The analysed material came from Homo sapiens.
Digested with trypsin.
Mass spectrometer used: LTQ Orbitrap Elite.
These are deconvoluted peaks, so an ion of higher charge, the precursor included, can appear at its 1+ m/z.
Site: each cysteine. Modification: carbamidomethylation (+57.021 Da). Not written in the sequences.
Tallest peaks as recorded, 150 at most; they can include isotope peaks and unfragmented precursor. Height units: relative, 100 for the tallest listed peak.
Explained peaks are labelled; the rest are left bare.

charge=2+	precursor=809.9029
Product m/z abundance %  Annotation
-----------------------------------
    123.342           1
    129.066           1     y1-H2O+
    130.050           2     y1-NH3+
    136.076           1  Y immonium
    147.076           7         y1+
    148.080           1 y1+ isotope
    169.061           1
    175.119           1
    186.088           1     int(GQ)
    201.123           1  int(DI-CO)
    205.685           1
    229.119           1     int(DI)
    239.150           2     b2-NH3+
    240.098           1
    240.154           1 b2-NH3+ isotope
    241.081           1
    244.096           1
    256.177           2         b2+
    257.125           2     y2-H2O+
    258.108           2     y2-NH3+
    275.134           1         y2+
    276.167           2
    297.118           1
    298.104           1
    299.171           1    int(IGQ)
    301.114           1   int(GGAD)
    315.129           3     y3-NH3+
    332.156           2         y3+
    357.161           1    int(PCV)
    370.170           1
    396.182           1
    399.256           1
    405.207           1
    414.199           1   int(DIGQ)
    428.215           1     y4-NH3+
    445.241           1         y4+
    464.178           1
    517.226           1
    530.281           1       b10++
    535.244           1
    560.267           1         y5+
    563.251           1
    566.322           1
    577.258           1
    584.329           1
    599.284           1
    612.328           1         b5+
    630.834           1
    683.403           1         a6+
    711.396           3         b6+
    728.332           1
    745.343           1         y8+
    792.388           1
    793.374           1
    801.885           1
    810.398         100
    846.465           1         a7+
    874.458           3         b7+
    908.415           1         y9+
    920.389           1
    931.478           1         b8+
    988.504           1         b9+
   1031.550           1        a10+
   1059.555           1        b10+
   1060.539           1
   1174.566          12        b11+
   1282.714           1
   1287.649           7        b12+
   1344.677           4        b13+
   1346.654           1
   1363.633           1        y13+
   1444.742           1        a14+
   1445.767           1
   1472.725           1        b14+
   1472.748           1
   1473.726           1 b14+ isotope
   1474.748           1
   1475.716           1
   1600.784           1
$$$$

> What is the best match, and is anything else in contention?
VRPCVVYGGADIGQQ
Match probability: 0.99

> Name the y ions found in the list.
y1, y2, y3, y4, y5, y8, y9 and y13.

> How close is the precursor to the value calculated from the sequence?
Theoretical m/z = 809.9039, thus error = -1.3 ppm.

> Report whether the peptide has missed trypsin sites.
None.

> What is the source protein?
ATP-dependent RNA helicase DDX3X (DDX3X, O00571), residues 295 to 309 (other genes whose proteins hold it: 1).